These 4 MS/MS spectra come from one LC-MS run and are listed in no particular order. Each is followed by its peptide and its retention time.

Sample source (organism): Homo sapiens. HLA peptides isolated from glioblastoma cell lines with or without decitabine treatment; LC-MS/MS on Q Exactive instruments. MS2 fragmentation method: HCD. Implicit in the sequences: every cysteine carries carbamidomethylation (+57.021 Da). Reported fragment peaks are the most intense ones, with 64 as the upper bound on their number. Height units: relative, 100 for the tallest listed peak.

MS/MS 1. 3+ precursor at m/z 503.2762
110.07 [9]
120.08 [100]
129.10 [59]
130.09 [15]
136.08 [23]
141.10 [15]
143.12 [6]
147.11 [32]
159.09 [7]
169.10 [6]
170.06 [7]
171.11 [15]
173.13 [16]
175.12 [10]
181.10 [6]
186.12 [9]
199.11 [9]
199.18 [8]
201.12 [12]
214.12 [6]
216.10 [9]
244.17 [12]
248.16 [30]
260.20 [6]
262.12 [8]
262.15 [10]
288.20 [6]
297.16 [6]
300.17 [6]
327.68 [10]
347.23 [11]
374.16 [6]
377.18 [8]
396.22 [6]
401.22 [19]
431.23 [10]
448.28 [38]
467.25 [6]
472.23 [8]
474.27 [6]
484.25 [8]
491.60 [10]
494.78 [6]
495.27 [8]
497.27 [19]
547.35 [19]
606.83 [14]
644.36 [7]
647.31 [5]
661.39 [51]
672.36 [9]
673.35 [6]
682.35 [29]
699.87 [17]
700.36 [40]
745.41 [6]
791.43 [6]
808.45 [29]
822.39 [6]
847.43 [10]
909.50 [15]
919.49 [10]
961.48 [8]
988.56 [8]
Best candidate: KSTGGAPTFNVTVTK - 0.99
Explained peaks: 120.08 is imm F, 129.10 is y1-H2O, 130.09 is y1-NH3, 141.10 is AP-CO internal, 147.11 is y1, 159.09 is b3++, 169.10 is AP internal, 173.13 is VT-CO internal, 186.12 is NV-CO internal, 199.11 is b2-NH3, 201.12 is VT internal, 214.12 is NV internal, 216.10 is TGG internal, 248.16 is y2, 262.12 is FN internal, 347.23 is y3, 431.23 is b5, 448.28 is y4, 472.23 is b10-H2O++, 484.25 is b6-H2O, 494.78 is y9-H2O++, 495.27 is y9-NH3++, 497.27 is precursor-H2O+++, 547.35 is y5, 644.36 is y6-NH3, 661.39 is y6, 682.35 is b8-H2O, 700.36 is b8, 791.43 is y7-NH3, 808.45 is y7, 847.43 is b9, 909.50 is y8, 961.48 is b10, 988.56 is y9-H2O
RT: 67.6 min

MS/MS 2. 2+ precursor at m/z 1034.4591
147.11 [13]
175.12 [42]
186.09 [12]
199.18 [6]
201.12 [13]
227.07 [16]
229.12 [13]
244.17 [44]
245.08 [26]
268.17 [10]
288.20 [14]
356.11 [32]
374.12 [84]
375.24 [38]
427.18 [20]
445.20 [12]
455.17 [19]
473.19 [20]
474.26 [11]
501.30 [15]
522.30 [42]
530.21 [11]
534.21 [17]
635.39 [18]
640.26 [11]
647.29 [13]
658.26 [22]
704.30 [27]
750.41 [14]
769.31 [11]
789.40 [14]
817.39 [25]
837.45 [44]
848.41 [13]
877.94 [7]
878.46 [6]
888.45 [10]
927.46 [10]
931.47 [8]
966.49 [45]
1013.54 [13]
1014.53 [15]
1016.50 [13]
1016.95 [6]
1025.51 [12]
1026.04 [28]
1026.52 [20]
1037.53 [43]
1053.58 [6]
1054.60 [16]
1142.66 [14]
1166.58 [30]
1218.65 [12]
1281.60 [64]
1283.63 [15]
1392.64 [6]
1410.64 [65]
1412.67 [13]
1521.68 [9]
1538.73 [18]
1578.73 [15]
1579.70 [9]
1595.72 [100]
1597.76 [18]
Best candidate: EDEVGQEDEAESDIFSIR - 0.99
Explained peaks: 175.12 is y1, 186.09 is GQ internal, 201.12 is SI internal, 227.07 is b2-H2O, 229.12 is EV internal, 245.08 is b2, 288.20 is y2, 356.11 is b3-H2O, 374.12 is b3, 375.24 is y3, 455.17 is b4-H2O, 473.19 is b4, 522.30 is y4, 530.21 is b5, 635.39 is y5, 640.26 is b6-H2O, 658.26 is b6, 750.41 is y6, 769.31 is b7-H2O, 837.45 is y7, 966.49 is y8, 1037.53 is y9, 1166.58 is y10, 1281.60 is y11, 1392.64 is y12-H2O, 1410.64 is y12, 1521.68 is y13-NH3, 1595.72 is y14
RT: 110.8 min

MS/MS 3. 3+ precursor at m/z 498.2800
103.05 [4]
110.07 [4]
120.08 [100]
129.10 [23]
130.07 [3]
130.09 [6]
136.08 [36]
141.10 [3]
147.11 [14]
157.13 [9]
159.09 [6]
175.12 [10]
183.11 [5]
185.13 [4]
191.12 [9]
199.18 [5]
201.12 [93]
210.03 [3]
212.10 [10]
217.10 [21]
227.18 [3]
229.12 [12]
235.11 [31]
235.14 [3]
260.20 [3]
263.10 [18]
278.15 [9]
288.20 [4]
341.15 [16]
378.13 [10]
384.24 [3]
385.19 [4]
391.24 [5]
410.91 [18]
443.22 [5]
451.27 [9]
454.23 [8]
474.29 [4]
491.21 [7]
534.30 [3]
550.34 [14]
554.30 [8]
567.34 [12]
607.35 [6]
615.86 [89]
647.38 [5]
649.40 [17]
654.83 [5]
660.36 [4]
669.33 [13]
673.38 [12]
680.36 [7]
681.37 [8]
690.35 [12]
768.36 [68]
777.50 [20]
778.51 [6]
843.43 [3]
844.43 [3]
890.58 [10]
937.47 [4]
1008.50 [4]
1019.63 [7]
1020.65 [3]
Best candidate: FDPNEIKVVYLR - 0.99
Explained peaks: 120.08 is imm F, 136.08 is imm Y, 175.12 is y1, 212.10 is PN internal, 235.11 is a2, 263.10 is b2, 288.20 is y2, 341.15 is PNE internal, 410.91 is y10+++, 451.27 is y3, 454.23 is PNEI internal, 550.34 is y4, 567.34 is y9++, 607.35 is y10-NH3++, 615.86 is y10++, 649.40 is y5, 673.38 is y11++, 777.50 is y6, 890.58 is y7, 1019.63 is y8
RT: 105.7 min

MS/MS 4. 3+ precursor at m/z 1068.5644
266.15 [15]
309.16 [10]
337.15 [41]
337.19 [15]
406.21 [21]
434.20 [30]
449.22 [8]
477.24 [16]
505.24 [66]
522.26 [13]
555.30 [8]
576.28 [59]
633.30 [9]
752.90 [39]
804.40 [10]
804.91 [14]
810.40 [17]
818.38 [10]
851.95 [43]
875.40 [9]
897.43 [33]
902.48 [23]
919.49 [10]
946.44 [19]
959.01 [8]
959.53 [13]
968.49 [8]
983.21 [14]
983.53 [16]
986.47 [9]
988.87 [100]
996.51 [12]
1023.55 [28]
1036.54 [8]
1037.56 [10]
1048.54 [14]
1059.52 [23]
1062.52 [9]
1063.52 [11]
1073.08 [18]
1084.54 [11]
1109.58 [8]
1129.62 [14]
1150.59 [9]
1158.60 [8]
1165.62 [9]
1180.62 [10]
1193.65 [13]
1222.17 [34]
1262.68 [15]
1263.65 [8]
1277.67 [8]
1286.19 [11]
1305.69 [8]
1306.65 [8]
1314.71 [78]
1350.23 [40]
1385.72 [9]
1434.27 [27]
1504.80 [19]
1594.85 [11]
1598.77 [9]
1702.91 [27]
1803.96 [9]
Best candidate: (pyro)-QGAPPAAGQGGALVELTPTPGGLALVSPYHTHR - 0.98
Explained peaks: 266.15 is APP internal, 309.16 is a4, 337.15 is b4, 337.19 is APPA internal, 406.21 is a5, 434.20 is b5, 449.22 is y7++, 477.24 is a6, 505.24 is b6, 555.30 is y9++, 576.28 is b7, 633.30 is b8, 752.90 is y14++, 810.40 is y6, 818.38 is b10, 851.95 is y16++, 875.40 is b11, 897.43 is y7, 902.48 is y17++, 946.44 is b12, 959.01 is y18++, 988.87 is y30+++, 996.51 is y8, 1023.55 is y19++, 1059.52 is b13, 1073.08 is y20++, 1109.58 is y9, 1129.62 is y21++, 1158.60 is b14, 1180.62 is y10, 1193.65 is y23++, 1222.17 is y24++, 1277.67 is y25-NH3++, 1286.19 is y25++, 1305.69 is y26-H2O++, 1314.71 is y26++, 1350.23 is y27++, 1385.72 is y28++, 1434.27 is y29++, 1504.80 is y14, 1702.91 is y16, 1803.96 is y17
RT: 123.0 min